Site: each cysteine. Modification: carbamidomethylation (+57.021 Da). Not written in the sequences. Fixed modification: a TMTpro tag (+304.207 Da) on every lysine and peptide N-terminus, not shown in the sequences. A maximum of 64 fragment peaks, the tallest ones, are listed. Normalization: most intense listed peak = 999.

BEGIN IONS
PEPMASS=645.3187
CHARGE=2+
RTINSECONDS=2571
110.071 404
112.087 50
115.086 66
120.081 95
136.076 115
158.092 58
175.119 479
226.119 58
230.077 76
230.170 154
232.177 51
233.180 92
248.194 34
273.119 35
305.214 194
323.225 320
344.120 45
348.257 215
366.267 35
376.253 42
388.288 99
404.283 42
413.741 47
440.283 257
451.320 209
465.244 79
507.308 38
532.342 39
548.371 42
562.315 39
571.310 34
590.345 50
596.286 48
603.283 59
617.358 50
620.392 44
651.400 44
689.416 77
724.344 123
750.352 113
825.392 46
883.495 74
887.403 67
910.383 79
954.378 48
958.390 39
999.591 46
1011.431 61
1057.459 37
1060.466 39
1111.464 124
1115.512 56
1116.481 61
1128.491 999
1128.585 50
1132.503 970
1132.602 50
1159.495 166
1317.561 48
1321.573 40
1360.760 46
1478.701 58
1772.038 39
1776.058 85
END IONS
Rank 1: CMQYLDR - 90%
Mods: only the fixed ones
Formula: C48[13C]7H89N13[15N]2O16S2
Theoretical neutral mass: 1288.6229 Da
Mass error: -0.0 ppm
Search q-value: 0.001
Protein match: Vacuolar protein sorting-associated protein 4A (Vps4a, Q793F9)
Explained peaks:
112.087 immonium R-NH3
136.076 immonium Y
158.092 y1-NH3
175.119 y1
273.119 y2-NH3
305.214 tag ion
465.244 b1
596.286 b2
724.344 b3
825.392 y6
887.403 b4
1115.512 b6

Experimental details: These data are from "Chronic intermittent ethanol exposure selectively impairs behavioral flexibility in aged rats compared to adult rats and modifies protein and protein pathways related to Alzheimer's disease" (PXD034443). Sampled organism(s): Rattus norvegicus. Recorded for this sample: material: hippocampus; time: aged (70 weeks old at start); tmt mix: ethanol gavage and water gavage rats; fraction: 23. Proteolysis: trypsin. Mass spectrometer used: Q Exactive HF.